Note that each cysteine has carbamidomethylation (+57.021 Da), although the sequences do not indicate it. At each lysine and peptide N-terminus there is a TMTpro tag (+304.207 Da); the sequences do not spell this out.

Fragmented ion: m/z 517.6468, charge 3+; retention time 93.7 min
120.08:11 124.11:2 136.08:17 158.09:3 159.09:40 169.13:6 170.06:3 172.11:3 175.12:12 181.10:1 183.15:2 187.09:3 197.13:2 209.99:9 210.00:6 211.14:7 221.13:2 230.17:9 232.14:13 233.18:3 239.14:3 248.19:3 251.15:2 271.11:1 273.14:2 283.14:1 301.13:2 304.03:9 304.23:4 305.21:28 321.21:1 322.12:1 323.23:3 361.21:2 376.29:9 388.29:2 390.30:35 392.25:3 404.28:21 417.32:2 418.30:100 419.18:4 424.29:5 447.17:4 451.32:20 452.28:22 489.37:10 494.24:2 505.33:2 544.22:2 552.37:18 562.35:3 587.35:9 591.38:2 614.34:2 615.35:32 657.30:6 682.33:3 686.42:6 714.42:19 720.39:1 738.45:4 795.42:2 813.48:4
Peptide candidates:
#1 FYVVWTK (0.98)
PTMs: only the fixed ones
Molecular formula: C65[13C]14H117N11[15N]4O16
Calculated mass: 1549.9154 Da
Share of listed intensity explained: 42%
Cleavages seen: 6 of 6
Measured neutral mass: 1549.919 Da
Labelled peaks: immonium F 120.08; immonium Y 136.08; immonium W 159.09; whole tag 305.21; y3-NH3^2+ 361.21; a1 424.29; y1 451.32; b1 452.28; y2 552.37; a2 587.35; b2 615.35; a3 686.42; b3 714.42; y3 738.45; b4 813.48

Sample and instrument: The specimen is from Rattus norvegicus. Digestion protease: trypsin. Instrument and fragmentation method: Q Exactive HF, HCD.